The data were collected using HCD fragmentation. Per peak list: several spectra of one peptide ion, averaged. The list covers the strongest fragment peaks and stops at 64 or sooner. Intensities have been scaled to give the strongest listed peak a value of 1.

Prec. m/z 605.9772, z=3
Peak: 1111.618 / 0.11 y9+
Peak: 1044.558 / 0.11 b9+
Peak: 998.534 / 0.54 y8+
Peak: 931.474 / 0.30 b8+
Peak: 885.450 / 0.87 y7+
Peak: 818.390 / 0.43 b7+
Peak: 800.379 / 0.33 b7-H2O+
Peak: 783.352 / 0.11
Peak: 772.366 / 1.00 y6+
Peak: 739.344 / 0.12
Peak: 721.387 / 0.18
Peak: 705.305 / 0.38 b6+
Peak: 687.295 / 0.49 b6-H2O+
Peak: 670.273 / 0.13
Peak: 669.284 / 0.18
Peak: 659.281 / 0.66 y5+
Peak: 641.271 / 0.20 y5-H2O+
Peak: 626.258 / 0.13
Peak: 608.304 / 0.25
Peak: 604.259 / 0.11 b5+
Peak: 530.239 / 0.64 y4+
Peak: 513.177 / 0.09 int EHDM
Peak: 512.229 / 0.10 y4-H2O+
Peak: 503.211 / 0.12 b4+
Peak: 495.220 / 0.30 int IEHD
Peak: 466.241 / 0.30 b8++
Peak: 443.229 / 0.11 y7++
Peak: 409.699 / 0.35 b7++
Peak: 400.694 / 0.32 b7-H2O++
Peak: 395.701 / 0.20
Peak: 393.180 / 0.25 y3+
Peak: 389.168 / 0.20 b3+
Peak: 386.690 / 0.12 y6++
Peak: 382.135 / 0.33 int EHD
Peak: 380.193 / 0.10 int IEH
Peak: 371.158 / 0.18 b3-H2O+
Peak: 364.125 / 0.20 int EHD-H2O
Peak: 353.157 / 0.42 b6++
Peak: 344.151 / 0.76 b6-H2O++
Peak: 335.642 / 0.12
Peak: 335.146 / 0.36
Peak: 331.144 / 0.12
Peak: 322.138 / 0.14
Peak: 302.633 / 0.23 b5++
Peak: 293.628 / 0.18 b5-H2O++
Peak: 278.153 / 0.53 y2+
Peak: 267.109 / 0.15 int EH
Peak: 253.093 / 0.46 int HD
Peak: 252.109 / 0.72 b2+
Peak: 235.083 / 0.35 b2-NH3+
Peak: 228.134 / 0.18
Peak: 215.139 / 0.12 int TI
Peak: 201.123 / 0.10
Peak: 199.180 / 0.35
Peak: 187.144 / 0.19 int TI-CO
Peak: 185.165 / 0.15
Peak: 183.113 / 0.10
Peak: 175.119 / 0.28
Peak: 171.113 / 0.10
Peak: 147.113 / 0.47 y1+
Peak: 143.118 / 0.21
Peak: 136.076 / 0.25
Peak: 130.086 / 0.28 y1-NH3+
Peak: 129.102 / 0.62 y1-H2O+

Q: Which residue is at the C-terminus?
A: That is lysine (K).

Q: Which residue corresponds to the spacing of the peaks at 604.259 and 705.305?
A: The interval measures 101.046 and matches threonine (T), residue mass 101.048.

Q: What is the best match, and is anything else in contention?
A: NHHNTTILLIEHDMK [confident]

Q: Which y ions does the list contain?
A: y1, y2, y3, y4, y5, y6, y7, y8 and y9.

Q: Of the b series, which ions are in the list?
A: b2, b3, b4, b5, b6, b7, b8 and b9.